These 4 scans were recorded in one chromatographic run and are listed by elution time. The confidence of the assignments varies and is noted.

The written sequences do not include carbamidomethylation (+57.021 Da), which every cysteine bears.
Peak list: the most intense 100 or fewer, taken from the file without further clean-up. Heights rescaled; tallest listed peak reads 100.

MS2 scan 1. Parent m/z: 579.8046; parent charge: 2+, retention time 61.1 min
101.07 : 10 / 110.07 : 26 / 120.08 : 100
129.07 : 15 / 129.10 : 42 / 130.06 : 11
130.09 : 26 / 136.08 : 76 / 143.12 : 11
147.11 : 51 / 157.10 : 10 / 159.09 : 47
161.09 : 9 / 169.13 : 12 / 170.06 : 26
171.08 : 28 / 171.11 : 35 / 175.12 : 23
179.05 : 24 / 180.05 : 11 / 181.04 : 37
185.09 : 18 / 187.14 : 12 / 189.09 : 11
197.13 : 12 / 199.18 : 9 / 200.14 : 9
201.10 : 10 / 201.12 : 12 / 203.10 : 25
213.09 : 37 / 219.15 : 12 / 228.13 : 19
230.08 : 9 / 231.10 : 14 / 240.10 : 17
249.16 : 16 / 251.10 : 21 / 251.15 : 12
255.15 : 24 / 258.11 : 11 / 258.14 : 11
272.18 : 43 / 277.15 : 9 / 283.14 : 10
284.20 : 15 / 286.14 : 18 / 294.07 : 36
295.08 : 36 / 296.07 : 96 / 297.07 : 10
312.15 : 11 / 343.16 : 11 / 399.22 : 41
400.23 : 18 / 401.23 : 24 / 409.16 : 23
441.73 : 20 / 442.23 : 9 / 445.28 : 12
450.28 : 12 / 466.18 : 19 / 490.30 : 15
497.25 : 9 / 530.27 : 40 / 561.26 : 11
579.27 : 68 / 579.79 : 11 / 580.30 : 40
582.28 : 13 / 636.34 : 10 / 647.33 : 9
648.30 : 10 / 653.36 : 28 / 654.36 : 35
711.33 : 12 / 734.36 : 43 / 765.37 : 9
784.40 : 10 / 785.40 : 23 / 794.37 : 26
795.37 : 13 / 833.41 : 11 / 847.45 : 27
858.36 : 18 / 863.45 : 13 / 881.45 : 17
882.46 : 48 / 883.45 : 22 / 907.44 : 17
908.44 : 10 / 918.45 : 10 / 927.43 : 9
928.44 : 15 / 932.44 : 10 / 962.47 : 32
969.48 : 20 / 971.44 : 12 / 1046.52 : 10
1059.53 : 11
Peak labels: 147.11 y1+, 445.28 y4+, 647.33 y6+, 734.36 y7+, 847.45 y8+, 962.47 y9+, 1059.53 y10+, 530.27 y10++, 197.13 b2+, 312.15 b3+, 129.10 y1-H2O+, 130.09 y1-NH3+, 169.13 a2+, 101.07 immonium Q
Peptide call: VPDISSDGQLK (probable, 90%)

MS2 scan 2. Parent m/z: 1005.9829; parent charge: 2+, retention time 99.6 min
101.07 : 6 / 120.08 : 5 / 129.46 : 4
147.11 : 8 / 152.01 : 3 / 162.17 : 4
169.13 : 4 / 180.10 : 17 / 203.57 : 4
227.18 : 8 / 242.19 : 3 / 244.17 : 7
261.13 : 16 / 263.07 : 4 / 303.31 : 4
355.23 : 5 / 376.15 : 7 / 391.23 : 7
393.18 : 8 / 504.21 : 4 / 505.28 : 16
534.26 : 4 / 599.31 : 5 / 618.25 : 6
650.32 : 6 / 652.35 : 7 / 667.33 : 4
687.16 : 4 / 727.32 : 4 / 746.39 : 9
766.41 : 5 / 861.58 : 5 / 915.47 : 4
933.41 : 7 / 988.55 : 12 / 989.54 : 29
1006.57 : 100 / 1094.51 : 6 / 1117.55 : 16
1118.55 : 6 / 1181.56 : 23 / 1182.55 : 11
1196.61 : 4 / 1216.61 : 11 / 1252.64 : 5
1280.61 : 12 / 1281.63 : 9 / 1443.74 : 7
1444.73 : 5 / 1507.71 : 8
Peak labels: 147.11 y1+, 391.23 y3+, 505.28 y4+, 1094.51 y9+, 1181.56 y10+, 1280.61 y11+, 261.13 b2+, 376.15 b3+, 504.21 b4+, 618.25 b6+, 1117.55 y10-CH4SO+, 667.33 b7-CH4SO+, 766.41 b8-CH4SO+, 101.07 immonium Q, 1118.55 y10-CH4SO+ M+1, 1182.55 y10+ M+1, 1281.63 y11+ M+1
Peptide call: IM(ox)DQGGLVSDDIM(ox)VNMIK (secure, 99%)

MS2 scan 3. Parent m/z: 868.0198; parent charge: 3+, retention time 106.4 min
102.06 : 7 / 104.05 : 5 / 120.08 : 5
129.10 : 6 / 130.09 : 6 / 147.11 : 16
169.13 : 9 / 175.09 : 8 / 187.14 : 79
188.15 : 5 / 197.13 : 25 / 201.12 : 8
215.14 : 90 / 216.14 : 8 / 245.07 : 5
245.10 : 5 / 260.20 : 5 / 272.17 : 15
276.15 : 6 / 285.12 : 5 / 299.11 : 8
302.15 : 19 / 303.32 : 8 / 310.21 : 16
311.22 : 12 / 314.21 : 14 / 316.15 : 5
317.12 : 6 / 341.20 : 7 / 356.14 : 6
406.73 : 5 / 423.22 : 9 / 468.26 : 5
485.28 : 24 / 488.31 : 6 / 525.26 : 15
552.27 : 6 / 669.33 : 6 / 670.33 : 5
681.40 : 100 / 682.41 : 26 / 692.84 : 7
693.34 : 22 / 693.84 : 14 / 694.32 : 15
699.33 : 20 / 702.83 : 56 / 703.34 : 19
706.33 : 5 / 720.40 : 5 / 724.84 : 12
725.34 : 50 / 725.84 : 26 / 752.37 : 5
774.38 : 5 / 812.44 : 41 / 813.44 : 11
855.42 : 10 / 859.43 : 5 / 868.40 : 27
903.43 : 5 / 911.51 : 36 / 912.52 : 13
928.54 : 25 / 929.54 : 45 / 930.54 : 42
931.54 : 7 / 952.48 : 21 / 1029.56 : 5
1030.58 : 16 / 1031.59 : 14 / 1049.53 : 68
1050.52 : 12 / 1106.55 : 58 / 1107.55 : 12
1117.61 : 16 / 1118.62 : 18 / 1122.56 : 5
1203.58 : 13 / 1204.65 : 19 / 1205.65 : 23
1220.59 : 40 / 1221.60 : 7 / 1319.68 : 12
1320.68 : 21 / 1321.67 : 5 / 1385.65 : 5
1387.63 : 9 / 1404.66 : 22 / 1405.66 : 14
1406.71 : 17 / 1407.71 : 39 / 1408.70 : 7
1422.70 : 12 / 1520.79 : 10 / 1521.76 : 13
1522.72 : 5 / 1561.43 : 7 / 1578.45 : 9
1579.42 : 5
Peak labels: 485.28 y4+, 681.40 y6+, 341.20 y6++, 812.44 y7+, 406.73 y7++, 911.51 y8+, 1578.45 b14+, 468.26 y4-NH3+, 1561.43 b14-NH3+, 102.06 immonium E, 104.05 immonium M, 682.41 y6+ M+1, 813.44 y7+ M+1, 912.52 y8+ M+1
Peptide call: DNNNGDDDDEDDDEIVMPVPNVR (uncertain, 60%)

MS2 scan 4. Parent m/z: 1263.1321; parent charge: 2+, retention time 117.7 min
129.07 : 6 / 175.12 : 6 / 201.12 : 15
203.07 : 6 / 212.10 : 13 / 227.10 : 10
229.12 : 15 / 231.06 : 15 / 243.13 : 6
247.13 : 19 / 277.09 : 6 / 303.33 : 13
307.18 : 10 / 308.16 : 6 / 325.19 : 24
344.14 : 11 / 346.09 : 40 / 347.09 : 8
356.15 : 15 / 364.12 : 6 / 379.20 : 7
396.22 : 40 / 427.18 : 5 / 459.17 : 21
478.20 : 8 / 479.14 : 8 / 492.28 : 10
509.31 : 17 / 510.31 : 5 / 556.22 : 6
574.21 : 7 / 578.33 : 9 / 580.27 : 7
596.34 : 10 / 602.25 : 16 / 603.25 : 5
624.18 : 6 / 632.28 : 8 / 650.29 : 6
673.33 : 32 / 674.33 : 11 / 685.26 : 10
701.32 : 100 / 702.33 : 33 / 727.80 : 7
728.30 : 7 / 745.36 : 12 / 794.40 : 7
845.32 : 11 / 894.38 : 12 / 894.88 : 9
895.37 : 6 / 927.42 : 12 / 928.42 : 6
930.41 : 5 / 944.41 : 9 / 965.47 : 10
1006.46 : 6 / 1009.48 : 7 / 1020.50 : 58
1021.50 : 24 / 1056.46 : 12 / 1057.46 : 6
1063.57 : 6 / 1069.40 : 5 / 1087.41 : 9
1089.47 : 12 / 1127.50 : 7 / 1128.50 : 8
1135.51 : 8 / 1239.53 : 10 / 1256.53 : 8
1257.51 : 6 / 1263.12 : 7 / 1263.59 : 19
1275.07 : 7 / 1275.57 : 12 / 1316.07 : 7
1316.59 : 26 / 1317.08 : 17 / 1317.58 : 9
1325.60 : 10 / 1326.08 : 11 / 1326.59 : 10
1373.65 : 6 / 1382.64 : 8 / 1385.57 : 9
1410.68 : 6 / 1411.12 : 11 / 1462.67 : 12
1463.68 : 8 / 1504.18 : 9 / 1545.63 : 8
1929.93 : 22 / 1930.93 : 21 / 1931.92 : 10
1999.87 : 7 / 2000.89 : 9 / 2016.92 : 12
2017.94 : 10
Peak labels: 175.12 y1+, 580.27 y4+, 794.40 y6+, 1020.50 y8+, 1135.51 y9+, 1462.67 y12+, 1929.93 y16+, 965.47 y16++, 2016.92 y17+, 212.10 b2+, 325.19 b3+, 396.22 b4+, 509.31 b5+, 596.34 b6+, 1063.57 b10+, 1373.65 y11-H2O+, 307.18 b3-H2O+, 308.16 b3-NH3+, 379.20 b4-NH3+, 492.28 b5-NH3+, 578.33 b6-H2O+, 510.31 b5+ M+1, 1021.50 y8+ M+1, 1463.68 y12+ M+1, 1930.93 y16+ M+1, 2017.94 y17+ M+1
Peptide call: NPLALSPEQLAQQDPETLEEFR (secure, 99%)

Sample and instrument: Digestion of the proteins employed trypsin. These are HCD spectra.